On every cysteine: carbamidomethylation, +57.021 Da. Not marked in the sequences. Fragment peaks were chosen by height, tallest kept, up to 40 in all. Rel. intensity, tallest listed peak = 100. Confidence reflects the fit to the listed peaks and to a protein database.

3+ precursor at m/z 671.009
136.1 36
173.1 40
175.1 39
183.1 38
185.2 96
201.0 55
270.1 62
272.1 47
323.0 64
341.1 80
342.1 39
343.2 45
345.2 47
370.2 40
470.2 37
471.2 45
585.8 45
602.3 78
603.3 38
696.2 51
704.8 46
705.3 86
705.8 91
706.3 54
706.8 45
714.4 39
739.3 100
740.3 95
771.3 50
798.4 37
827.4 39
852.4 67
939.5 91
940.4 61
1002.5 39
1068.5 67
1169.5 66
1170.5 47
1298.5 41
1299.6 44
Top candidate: EASALLQETESLHQEVAR
ID confidence: 99%
Modified residues: none; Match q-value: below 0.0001; Protein: Endonuclease MutS2 (mutS2, Q10ZB7); Residues: 597-614; Organism: Trichodesmium erythraeum; Precursor neutral mass: 2010.005 Da
Annotated peaks:
136.1 36 ?
173.1 40 a2 or y3^2+
175.1 39 y1
183.1 38 ?
185.2 96 ?
201.0 55 b2
270.1 62 b3-H2O
272.1 47 ?
323.0 64 ?
341.1 80 b4-H2O
342.1 39 ?
343.2 45 ?
345.2 47 y3
370.2 40 y6^2+
470.2 37 ?
471.2 45 ?
585.8 45 ?
602.3 78 y5
603.3 38 y5 iso1
696.2 51 ?
704.8 46 ?
705.3 86 ?
705.8 91 b13^2+
706.3 54 ?
706.8 45 ?
714.4 39 ?
739.3 100 y6
740.3 95 ?
771.3 50 ?
798.4 37 ?
827.4 39 ?
852.4 67 y7
939.5 91 y8
940.4 61 y8 iso1
1002.5 39 ?
1068.5 67 y9
1169.5 66 y10
1170.5 47 y10 iso1
1298.5 41 y11
1299.6 44 ?

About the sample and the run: The sample comes from Trichodesmium erythraeum IMS101. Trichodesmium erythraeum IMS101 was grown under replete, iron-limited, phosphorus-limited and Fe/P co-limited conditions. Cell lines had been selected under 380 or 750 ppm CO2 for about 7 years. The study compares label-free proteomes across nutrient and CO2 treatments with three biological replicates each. The sample: strain: IMS101. The peptides result from digestion with trypsin. The peptides were measured on Orbitrap Fusion. MS2 resolution: low (0.5 m/z tolerance).